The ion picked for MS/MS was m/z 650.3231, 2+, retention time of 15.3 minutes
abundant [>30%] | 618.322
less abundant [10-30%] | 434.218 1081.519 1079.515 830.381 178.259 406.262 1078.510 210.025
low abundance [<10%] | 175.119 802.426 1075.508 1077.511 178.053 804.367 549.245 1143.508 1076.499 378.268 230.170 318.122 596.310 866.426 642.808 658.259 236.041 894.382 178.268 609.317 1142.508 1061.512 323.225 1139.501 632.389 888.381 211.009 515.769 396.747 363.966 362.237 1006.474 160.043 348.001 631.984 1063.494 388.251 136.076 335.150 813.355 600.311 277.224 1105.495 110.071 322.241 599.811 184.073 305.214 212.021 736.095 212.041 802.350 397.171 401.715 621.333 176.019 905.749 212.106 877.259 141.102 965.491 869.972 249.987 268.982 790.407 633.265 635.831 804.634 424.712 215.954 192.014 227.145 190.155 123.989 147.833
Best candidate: [TMTpro]-TPM[Oxidation]TDVC[Carbamidomethyl]R - 99%
PTMs: a TMTpro tag on the N-terminus, oxidation on M3 and carbamidomethylation on C7
Formula: C46[13C]7H91N13[15N]2O18S2
Bond coverage: 5 of 7
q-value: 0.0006
Species: Mus musculus
Peak annotations: y(1) at 175.119; intact tag at 305.214; y(2)-NH3 at 318.122; y(2) at 335.150; a(1) at 378.268; b(1) at 406.262; y(3) at 434.218; y(4) at 549.245; parent-CH4SO(2+) at 618.322; y(5)-NH3 at 633.265; b(5)-CH4SO at 802.426; y(7)-CH4SO at 830.381; b(5) at 866.426; y(7) at 894.382; b(6) at 965.491

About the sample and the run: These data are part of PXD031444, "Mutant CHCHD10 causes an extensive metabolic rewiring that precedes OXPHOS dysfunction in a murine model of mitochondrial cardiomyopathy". Taxonomy: Mus musculus. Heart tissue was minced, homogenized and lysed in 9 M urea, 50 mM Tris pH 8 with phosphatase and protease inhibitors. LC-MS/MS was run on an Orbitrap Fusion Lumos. Recorded for this sample: material: heart. Proteolytic enzyme: trypsin. Acquisition: HCD on Orbitrap Fusion Lumos.